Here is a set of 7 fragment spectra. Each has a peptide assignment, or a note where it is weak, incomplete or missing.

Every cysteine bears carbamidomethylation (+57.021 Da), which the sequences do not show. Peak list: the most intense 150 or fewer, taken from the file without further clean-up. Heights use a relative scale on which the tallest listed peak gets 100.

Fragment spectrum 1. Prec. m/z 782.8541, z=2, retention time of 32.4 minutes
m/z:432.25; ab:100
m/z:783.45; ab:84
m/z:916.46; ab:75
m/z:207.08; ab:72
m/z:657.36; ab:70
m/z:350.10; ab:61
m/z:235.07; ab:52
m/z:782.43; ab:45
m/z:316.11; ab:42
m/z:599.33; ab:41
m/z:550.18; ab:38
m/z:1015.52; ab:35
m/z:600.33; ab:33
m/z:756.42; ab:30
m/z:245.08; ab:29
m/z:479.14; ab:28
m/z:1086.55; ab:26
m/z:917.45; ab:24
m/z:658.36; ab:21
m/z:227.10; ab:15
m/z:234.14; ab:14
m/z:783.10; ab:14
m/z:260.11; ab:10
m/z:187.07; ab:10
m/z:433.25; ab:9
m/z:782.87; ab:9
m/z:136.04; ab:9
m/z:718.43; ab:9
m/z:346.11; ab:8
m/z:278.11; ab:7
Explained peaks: 432.25 = y4, 916.46 = y9, 207.08 = a2, 657.36 = y7, 350.10 = b3, 235.07 = b2, 316.11 = int ADE, 550.18 = b5, 1015.52 = y10, 756.42 = y8, 245.08 = int DE, 479.14 = b4, 917.45 = y9 isotope, 658.36 = y7 isotope, 234.14 = y2, 260.11 = int VC, 187.07 = int AD, 433.25 = y4 isotope, 136.04 = a1
Proposed sequence: M[Dioxidation]ADEAVCVGPAPTSK
Estimated probability: 90%
Modifications: dioxidation on M1

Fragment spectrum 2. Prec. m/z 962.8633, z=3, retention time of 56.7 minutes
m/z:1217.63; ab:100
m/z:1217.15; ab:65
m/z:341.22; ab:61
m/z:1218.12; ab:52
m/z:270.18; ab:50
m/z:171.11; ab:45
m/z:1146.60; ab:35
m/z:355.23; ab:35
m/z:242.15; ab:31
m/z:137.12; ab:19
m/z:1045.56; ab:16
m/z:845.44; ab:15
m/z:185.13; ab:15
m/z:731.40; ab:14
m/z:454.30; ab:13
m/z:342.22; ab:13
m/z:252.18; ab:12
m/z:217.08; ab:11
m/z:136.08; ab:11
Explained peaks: 1217.15 = y22 2+, 341.22 = b4, 270.18 = b3, 171.11 = b2, 1146.60 = y10, 355.23 = int AVAI, 242.15 = int AVA, 1045.56 = y9, 845.44 = y7, 185.13 = y1, 731.40 = y6, 454.30 = b5, 342.22 = b4 isotope, 217.08 = int TD, 136.08 = imm Y
Proposed sequence: VAVAIPNR[Label:13C(6)15N(4)]PPDAVLTDTTSLNQAALYR[Label:13C(6)15N(4)]
Estimated probability: 90%
Modifications: a heavy SILAC label on R8 and a heavy SILAC label on R27

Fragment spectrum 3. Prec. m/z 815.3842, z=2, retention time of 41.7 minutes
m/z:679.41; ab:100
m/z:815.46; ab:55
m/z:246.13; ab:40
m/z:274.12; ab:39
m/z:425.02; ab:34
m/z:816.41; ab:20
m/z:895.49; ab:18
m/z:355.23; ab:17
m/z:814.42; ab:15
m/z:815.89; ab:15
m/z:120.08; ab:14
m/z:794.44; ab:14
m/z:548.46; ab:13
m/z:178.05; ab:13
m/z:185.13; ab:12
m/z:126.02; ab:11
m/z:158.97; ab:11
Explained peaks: 679.41 = y6, 246.13 = a2, 274.12 = b2, 895.49 = y8, 355.23 = y3, 794.44 = y7, 185.13 = y1
Proposed sequence: CLM[Oxidation]DQATDPNILGR[Label:13C(6)15N(4)]
Estimated probability: 90%
Modifications: oxidation on M3 and a heavy SILAC label on R14

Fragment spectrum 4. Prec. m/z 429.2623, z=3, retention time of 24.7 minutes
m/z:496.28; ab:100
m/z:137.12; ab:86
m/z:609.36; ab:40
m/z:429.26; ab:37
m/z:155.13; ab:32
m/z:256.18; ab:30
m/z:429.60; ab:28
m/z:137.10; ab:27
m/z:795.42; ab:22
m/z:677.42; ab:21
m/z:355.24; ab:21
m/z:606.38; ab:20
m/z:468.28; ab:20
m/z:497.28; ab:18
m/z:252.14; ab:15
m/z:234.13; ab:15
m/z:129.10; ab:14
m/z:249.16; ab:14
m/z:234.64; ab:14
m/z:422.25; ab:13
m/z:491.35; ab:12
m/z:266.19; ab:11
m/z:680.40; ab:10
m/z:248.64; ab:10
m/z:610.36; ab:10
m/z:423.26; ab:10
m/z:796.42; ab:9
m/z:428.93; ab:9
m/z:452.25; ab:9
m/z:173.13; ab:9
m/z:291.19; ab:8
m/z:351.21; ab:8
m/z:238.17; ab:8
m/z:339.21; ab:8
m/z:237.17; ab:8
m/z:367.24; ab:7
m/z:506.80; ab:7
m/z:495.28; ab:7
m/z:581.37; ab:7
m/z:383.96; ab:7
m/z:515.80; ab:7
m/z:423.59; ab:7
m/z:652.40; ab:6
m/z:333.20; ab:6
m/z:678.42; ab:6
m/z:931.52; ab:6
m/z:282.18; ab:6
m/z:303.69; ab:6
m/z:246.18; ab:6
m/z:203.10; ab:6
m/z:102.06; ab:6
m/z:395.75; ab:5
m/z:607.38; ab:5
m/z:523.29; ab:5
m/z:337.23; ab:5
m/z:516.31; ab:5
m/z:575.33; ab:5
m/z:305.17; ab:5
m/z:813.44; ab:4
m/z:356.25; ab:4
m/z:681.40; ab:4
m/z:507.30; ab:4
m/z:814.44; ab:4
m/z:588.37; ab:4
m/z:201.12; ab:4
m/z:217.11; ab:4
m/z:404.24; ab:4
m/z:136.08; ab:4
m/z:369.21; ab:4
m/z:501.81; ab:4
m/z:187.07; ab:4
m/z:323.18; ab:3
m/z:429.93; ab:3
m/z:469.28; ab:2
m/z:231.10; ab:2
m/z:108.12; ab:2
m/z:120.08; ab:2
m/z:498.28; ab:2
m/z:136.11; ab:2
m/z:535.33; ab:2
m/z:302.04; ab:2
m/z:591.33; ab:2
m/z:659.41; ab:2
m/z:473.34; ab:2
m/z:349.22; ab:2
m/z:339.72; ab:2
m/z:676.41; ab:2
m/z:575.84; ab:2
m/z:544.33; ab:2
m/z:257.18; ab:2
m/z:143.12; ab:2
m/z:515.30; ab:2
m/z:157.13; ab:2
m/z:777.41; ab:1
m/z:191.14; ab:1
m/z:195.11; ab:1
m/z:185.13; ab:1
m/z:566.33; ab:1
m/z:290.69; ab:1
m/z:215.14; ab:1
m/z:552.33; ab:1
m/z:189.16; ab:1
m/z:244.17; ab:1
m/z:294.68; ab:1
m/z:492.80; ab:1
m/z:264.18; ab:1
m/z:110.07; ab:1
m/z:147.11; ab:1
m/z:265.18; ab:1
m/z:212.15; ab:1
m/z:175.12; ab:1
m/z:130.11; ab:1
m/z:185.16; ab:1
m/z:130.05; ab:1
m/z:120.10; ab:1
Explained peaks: 496.28 = b4, 137.12 = y1-H2O, 609.36 = b5, 429.26 = precursor 3+, 155.13 = y1, 256.18 = y2, 429.60 = precursor 3+ isotope, 795.42 = b7, 677.42 = y6, 355.24 = y3, 606.38 = y5, 468.28 = a4, 497.28 = b4 isotope, 252.14 = int DK[Label:13C(6)15N(2)], 249.16 = b2-NH3, 422.25 = int ADK[Label:13C(6)15N(2)]V, 491.35 = y4, 266.19 = b2, 680.40 = b6, 248.64 = b4 2+, 610.36 = b5 isotope, 796.42 = b7 isotope, 173.13 = int VT-CO, 351.21 = int DK[Label:13C(6)15N(2)]V, 238.17 = y2-H2O, 339.21 = y6 2+, 367.24 = b3, 506.80 = b9-H2O 2+, 515.80 = b9 2+, 652.40 = a6, 678.42 = y6 isotope, 303.69 = y5 2+, 246.18 = y4 2+, 203.10 = int TE-CO, 102.06 = imm E, 395.75 = y7 2+, 607.38 = y5 isotope, 337.23 = y3-H2O, 516.31 = b9 2+ isotope, 356.25 = y3 isotope, 681.40 = b6 isotope, 507.30 = b9-H2O 2+ isotope, 588.37 = y5-H2O, 201.12 = int VT, 187.07 = int AD, 323.18 = int ADK[Label:13C(6)15N(2)], 429.93 = precursor 3+ 2nd isotope, 469.28 = a4 isotope, 231.10 = int TE, 498.28 = b4 2nd isotope, 659.41 = y6-H2O, 473.34 = y4-H2O, 349.22 = b3-H2O, 257.18 = y2 isotope, 157.13 = int LA-CO, 185.13 = int LA, 566.33 = b10 2+, 294.68 = y5-H2O 2+
Proposed sequence: VR[Label:13C(6)15N(4)]TELADK[Label:13C(6)15N(2)]VTK[Label:13C(6)15N(2)]
Estimated probability: 99%
Modifications: a heavy SILAC label on R2, a heavy SILAC label on K8 and a heavy SILAC label on K11

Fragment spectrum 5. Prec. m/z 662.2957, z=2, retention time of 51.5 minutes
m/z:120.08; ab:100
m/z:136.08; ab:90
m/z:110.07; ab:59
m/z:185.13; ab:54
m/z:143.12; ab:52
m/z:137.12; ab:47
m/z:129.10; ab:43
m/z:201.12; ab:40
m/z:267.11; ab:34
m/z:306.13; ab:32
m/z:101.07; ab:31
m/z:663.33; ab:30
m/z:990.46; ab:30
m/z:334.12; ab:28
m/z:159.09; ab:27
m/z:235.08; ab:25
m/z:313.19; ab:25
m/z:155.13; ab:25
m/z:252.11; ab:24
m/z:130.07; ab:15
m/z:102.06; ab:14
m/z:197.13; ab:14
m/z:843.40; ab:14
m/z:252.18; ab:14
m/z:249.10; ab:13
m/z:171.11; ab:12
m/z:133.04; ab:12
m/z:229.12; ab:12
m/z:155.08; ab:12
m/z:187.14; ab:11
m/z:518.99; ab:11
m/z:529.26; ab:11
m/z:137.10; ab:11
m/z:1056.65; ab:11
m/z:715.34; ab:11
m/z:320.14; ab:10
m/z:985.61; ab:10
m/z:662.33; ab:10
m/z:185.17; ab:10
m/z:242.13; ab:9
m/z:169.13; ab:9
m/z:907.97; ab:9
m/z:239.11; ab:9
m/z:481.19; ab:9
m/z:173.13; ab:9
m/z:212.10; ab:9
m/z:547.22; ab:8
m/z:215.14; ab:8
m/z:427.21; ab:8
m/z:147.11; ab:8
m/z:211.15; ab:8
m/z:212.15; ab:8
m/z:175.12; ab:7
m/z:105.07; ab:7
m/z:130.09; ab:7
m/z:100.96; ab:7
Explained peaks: 120.08 = imm F, 185.13 = y1, 306.13 = a2, 101.07 = imm Q, 990.46 = y7, 334.12 = b2, 159.09 = imm W, 313.19 = y2, 102.06 = imm E, 843.40 = y6, 529.26 = y4, 715.34 = y5, 481.19 = b3
Proposed sequence: M[Oxidation]WFQWSEQR[Label:13C(6)15N(4)]
Estimated probability: 90%
Other possibilities: MW[Oxidation]FQWSEQR[Label:13C(6)15N(4)] (5%)
Modifications: oxidation on M1 and a heavy SILAC label on R9

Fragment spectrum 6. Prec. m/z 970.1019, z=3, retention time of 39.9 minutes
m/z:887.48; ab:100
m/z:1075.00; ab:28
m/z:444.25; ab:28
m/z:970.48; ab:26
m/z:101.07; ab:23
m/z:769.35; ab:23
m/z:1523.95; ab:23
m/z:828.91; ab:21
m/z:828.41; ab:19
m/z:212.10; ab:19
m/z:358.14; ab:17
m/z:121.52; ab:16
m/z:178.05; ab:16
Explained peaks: 887.48 = y8, 1075.00 = y20 2+, 444.25 = y8 2+, 101.07 = imm Q, 828.91 = y16 2+ isotope, 828.41 = y16 2+, 212.10 = int NP, 358.14 = b3
Proposed sequence: NDQDTWDYTNPNLSGQGDPGSNPNK[Label:13C(6)15N(2)]R[Label:13C(6)15N(4)]
Estimated probability: 60%

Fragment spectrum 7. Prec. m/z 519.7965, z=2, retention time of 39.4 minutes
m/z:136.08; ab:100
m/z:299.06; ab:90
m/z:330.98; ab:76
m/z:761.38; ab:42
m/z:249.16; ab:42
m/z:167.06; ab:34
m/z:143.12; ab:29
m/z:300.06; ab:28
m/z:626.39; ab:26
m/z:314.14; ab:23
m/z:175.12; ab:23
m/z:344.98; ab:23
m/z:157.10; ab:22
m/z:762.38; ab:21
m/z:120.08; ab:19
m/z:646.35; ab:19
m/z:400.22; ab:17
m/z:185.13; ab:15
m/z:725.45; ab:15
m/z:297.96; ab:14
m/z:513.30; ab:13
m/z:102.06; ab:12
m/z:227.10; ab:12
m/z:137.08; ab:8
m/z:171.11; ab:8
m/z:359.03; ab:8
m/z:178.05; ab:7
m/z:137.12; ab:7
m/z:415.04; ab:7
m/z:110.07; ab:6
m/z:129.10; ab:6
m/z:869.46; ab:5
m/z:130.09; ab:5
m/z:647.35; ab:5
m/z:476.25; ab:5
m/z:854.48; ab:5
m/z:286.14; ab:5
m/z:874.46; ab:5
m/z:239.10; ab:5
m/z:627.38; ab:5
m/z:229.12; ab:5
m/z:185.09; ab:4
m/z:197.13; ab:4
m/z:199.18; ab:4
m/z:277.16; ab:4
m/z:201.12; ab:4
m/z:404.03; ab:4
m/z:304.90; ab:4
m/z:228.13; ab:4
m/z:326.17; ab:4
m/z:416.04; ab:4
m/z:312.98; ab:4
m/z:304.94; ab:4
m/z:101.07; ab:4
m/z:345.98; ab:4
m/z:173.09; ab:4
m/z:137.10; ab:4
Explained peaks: 626.39 = y6, 314.14 = b3, 157.10 = a2, 400.22 = y4, 185.13 = y1, 725.45 = y7, 513.30 = y5, 102.06 = imm E, 286.14 = a3, 185.09 = b2, 326.17 = y3-NH3
Proposed sequence: SPEVLLGSAR[Label:13C(6)15N(4)]
Estimated probability: 99%
Modifications: a heavy SILAC label on R10

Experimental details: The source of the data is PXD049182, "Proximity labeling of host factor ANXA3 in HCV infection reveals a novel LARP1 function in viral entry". Experimental condition: organism: Homo sapiens; hepatitis C virus; strain: Huh7.5; material: cell lysate streptavidin pull-down; extract: biotinylated proteins, streptavidin enrichment, in-gel trypsin digest. Digestion enzyme: trypsin. These are HCD spectra acquired on Q Exactive.